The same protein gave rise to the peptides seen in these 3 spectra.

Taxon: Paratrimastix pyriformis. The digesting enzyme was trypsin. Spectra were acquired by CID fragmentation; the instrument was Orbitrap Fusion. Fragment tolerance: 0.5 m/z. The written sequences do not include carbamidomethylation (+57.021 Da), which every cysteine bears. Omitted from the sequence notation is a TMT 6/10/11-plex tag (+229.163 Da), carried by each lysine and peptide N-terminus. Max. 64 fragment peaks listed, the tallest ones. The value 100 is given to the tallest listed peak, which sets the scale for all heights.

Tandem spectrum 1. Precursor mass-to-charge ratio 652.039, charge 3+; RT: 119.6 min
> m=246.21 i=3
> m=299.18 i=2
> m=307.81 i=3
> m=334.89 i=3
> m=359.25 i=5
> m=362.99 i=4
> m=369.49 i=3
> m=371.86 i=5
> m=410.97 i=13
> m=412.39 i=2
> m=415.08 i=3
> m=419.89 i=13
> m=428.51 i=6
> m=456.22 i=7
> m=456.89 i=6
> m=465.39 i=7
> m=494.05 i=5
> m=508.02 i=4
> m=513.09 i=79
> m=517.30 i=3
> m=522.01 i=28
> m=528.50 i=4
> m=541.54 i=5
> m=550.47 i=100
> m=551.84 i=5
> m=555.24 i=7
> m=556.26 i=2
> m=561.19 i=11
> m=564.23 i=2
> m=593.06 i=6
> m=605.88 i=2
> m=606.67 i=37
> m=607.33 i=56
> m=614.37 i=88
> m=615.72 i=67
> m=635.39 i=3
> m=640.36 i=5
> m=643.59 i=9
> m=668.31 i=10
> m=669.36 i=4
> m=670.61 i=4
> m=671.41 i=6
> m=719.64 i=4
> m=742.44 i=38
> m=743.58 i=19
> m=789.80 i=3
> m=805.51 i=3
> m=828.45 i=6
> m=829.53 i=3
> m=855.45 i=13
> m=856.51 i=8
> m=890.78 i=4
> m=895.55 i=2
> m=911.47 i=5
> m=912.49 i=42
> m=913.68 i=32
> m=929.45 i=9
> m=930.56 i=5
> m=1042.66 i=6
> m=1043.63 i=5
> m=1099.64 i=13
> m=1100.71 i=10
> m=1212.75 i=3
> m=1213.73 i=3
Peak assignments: 246.21 (y2), 456.22 (b2), 456.89 (y9++), 513.09 (y10++), 517.30 (y5), 522.01 (b7++), 550.47 (b8++), 607.33 (b9++), 614.37 (y6), 640.36 (a4), 643.59 (y12++), 668.31 (b4), 669.36 (b4 iso1), 742.44 (y7), 743.58 (y7 iso1), 828.45 (b5), 829.53 (b5 iso1), 855.45 (y8), 856.51 (y8 iso1), 911.47 (b6-H2O), 912.49 (y9), 929.45 (b6), 930.56 (b6 iso1), 1042.66 (b7), 1043.63 (b7 iso1), 1099.64 (b8), 1100.71 (b8 iso1), 1212.75 (b9), 1213.73 (b9 iso1)
Suggested sequence: EPVICTIGIQPSALAR
P(correct): 99%
Could also be: none close

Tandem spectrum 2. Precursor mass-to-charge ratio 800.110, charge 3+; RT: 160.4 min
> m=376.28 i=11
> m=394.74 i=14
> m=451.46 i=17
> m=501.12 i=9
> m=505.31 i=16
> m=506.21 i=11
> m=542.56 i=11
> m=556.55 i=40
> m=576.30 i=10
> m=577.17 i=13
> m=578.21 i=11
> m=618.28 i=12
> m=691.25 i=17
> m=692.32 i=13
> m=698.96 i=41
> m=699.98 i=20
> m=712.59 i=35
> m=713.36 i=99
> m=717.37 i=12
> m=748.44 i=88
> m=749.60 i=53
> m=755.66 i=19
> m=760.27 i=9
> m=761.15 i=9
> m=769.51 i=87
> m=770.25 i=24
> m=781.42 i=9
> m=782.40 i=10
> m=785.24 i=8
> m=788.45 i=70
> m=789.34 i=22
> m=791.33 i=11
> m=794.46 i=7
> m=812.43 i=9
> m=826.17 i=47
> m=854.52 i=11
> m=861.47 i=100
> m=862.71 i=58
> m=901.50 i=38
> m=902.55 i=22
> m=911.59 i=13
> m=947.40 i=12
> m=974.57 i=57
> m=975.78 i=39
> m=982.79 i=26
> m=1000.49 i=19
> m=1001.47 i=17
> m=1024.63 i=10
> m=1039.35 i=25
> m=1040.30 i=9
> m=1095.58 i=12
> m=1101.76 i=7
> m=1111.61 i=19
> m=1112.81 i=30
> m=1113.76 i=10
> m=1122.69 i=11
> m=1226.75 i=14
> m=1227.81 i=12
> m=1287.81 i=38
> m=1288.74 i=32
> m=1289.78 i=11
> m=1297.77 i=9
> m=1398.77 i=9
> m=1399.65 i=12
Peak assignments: 556.55 (y10++), 618.28 (b3), 713.36 (b11++), 717.37 (b4), 748.44 (y7), 769.51 (b12++), 788.45 (b5), 789.34 (b5 iso1), 794.46 (parent-H2O+++), 826.17 (b13++), 854.52 (b14++), 861.47 (y8), 901.50 (b6), 902.55 (b6 iso1), 911.59 (b15++), 974.57 (y9), 982.79 (b17++), 1000.49 (b7), 1039.35 (b18++), 1101.76 (b8), 1111.61 (y10), 1112.81 (b19++), 1226.75 (y11), 1227.81 (y11 iso1), 1287.81 (b10), 1288.74 (b10 iso1), 1297.77 (y12), 1398.77 (y13)
Suggested sequence: DLCVAIVTADHLIGNAALFR
P(correct): 99%
Could also be: none close

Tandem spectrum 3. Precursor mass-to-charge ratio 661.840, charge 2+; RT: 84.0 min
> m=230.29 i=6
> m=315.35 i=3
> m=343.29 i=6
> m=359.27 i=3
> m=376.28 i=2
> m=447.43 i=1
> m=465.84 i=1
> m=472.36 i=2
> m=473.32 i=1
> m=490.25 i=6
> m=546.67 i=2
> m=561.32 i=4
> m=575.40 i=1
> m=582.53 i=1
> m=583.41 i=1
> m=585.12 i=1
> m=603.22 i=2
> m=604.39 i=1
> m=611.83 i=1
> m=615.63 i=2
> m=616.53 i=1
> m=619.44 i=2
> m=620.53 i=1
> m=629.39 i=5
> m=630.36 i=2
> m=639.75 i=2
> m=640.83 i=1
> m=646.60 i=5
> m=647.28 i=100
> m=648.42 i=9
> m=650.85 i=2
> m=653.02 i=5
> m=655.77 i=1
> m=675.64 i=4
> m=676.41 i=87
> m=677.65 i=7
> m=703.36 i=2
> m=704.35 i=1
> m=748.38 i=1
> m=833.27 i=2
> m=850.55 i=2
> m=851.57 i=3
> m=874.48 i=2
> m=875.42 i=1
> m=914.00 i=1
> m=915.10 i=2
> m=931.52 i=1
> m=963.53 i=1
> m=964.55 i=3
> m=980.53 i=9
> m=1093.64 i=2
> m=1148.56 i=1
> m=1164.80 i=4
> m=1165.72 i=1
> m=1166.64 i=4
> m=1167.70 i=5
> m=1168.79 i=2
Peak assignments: 343.29 (b1), 472.36 (b2-H2O), 490.25 (b2), 561.32 (b3), 629.39 (y6-H2O), 647.28 (y6), 653.02 (parent-H2O++), 676.41 (b4), 833.27 (y8), 980.53 (y9)
Suggested sequence: IFADPTGCGR
P(correct): 99%
Could also be: none close

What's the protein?
Mannose-1-phosphate guanylyltransferase (PAPYR_3504, A0ABQ8URW0).

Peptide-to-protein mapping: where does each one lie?
IFADPTGCGR (25-34), DLCVAIVTADHLIGNAALFR (132-151), EPVICTIGIQPSALAR (164-179).

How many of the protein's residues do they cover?
The peptides cover 46 of the 482 residues, i.e. 10%.